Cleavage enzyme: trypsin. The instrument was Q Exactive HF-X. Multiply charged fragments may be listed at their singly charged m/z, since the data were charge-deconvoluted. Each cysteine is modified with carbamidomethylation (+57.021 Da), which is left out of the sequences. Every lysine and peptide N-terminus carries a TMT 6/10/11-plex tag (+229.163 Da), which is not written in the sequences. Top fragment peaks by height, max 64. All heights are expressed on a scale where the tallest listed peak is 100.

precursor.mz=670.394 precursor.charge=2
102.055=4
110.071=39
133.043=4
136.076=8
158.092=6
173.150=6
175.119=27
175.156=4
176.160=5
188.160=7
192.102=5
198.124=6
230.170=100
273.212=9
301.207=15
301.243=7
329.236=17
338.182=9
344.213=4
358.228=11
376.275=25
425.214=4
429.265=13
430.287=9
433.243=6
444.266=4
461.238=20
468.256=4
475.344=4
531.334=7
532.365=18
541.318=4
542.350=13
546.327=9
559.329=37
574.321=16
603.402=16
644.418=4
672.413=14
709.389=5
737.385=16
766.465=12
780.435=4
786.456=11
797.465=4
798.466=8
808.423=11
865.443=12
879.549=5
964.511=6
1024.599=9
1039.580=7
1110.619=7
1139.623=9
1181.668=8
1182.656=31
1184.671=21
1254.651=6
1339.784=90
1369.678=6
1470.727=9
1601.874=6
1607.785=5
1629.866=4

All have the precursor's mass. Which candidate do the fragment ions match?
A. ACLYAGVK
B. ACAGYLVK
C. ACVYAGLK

A, which is ACLYAGVK. b and y ions that find a matching peak: 14 for A, 8 for B and 6 for C.

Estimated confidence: very strong
Annotation:
133.04  imm. C(cam)
136.08  imm. Y
230.17  intact tag
273.21  a1
301.21  b1
376.28  y1
433.24  a2
461.24  b2
475.34  y2
532.37  y3
546.33  a3
574.32  b3
603.40  y4
709.39  a4
737.39  b4
766.47  y5
808.42  b5
865.44  b6
879.55  y6
964.51  b7
1039.58  y7
1339.78  parent